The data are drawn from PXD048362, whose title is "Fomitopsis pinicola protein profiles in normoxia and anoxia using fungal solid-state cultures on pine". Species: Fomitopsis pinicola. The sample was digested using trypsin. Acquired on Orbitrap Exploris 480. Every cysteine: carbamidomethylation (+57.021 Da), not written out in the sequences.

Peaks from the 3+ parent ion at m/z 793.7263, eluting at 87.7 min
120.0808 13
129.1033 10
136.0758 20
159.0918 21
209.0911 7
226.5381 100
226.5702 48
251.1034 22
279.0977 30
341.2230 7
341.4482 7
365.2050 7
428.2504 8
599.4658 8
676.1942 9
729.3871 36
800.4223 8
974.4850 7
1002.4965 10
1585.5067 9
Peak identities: y(4) = 428.25; y(7) +PGF = 729.39; y(7)²⁺ = 365.21; y(9) +SW = 1002.50; b(2) +DY = 279.10; y(1)-H2O = 129.10; a(2) = 251.10; F immonium = 120.08; Y immonium = 136.08; W immonium = 159.09
Top candidate: DYVPTSKEWLSASWPGFPSPK - possible, 60%; another sequence or form - possible, 40%
Neutral mass: 2378.157 Da